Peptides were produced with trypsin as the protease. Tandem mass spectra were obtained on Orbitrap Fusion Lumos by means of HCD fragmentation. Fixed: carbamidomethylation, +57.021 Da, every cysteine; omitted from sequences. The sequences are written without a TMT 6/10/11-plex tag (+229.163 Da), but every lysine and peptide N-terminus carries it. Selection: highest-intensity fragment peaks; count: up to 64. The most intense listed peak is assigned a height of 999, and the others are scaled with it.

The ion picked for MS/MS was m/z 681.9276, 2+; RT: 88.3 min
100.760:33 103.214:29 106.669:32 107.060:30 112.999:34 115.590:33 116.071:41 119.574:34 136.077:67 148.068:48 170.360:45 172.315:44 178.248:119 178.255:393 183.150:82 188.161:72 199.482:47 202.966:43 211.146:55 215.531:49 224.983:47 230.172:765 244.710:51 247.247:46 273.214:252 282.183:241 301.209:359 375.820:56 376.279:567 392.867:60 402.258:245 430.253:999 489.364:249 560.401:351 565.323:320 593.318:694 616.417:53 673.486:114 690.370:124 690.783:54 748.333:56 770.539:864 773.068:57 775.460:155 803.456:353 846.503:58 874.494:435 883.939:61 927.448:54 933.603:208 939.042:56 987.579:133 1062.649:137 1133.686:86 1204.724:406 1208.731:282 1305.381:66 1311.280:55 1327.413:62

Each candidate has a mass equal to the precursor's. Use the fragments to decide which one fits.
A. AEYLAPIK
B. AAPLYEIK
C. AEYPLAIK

Candidate C.

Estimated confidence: 99%
Ion assignments:
Imm-Y: 136.077
internal PL-CO: 183.150
internal PL: 211.146
whole tag: 230.172
a1: 273.214
internal PLA: 282.183
b1: 301.209
y1: 376.279
a2: 402.258
b2: 430.253
y2: 489.364
y3: 560.401
a3: 565.323
b3: 593.318
y4: 673.486
b4: 690.370
y5: 770.539
a5: 775.460
b5: 803.456
a6: 846.503
b6: 874.494
y6: 933.603
b7: 987.579
y7: 1062.649